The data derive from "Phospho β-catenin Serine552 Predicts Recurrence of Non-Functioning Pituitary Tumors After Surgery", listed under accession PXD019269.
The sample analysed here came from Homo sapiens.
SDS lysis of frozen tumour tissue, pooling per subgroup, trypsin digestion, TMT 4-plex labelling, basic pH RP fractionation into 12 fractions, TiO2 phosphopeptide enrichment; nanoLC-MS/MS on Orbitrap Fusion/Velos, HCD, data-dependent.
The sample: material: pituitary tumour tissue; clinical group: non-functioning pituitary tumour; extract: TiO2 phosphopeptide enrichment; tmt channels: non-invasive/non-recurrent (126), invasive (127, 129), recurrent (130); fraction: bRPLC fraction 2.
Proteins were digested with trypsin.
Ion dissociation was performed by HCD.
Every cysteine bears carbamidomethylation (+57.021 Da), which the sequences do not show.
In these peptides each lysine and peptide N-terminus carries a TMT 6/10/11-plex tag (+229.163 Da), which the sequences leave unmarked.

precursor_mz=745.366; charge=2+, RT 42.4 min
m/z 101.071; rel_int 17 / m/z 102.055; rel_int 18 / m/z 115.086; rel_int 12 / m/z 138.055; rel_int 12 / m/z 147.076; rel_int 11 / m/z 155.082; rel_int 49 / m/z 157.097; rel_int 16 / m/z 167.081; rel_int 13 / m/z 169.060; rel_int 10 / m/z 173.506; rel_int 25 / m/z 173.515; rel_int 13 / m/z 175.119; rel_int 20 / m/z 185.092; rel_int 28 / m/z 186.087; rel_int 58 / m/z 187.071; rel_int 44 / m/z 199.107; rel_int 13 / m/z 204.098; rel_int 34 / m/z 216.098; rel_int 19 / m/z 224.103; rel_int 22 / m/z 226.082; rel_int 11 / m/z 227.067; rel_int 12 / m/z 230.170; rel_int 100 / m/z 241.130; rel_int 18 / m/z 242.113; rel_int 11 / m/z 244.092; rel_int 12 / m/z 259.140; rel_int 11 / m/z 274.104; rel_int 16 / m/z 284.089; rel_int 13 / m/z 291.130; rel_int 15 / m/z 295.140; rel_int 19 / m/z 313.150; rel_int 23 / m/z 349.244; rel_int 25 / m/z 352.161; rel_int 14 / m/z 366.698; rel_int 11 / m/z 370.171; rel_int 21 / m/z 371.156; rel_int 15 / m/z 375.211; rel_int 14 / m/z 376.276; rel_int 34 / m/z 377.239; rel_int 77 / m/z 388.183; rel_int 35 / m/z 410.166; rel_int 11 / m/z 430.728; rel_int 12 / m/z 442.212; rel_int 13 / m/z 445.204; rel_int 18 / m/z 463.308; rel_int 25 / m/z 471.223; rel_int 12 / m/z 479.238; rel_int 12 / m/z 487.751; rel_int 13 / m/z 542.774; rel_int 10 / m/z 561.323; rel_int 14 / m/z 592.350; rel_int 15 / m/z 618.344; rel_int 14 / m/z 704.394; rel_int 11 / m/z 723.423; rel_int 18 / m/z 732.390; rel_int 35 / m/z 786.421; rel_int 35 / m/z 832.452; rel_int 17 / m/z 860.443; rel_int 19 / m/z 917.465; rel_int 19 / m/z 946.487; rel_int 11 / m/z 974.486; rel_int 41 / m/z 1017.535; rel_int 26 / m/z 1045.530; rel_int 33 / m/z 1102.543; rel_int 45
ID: FPSGNQGGAGPSQG, probability 0.99
PTMs: only the fixed ones
Explained intensity: 58%
Bonds covered: 11 of 13
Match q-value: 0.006
From protein: Transitional endoplasmic reticulum ATPase (VCP, P55072)
Location: 773-786
Specificity: one end was not made by the enzyme
Marked peaks: 101.071 imm. Q, 186.087 y2-H2O, 187.071 y2-NH3, 204.098 y2, 224.103 internal PSG-H2O, 230.170 intact tag, 242.113 internal PSG, 274.104 y3-NH3, 291.130 y3, 295.140 internal PSQ-H2O, 313.150 internal PSQ, 349.244 a1, 370.171 y4-H2O, 371.156 y4-NH3, 377.239 b1, 388.183 y4, 445.204 y5, 561.323 b3, 618.344 b4, 704.394 a5, 732.390 b5, 832.452 a6, 860.443 b6, 917.465 b7, 974.486 b8, 1017.535 a9, 1045.530 b9, 1102.543 b10